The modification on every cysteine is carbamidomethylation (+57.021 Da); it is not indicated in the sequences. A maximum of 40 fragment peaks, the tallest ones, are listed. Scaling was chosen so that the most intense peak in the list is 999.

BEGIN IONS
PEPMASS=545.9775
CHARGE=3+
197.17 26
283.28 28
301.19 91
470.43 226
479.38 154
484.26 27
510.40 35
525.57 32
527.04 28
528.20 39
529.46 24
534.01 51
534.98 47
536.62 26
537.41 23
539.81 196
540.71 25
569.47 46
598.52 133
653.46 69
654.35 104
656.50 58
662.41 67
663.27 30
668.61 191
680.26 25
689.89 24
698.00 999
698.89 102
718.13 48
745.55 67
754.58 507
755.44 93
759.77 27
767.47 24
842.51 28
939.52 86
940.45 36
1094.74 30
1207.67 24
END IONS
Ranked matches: {"KIAQGAKPGEGGQLPGK": 0.99}
Modifications: none
Molecular formula: C71H122N22O22
Species: Ceratopteris richardii
Precursor neutral mass: 1634.911 Da
Stretches of unproven order: G5-A6, G9-E10, Q13-L14, P15-K17
Peak annotations: {"y3": 301.19, "y7": 656.50, "y9": 842.51, "y10": 939.52, "y10++": 470.43, "y13++": 598.52, "y14++": 662.41, "y15++": 698.00, "y16++": 754.58, "b6": 569.47, "b12": 1094.74, "b14++": 668.61, "y3-H2O": 283.28, "y8-H2O": 767.47, "y14-H2O++": 653.46, "b11-H2O++": 510.40, "y10 M+1": 940.45}

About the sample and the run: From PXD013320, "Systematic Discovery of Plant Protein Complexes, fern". Source species: Ceratopteris richardii. Recorded for this sample: run type: fraction series; material: frond extract; extract: native extract, size exclusion chromatography. Digested with trypsin. Analysis was carried out on Orbitrap Fusion. MS2 resolution: low (0.5 m/z tolerance).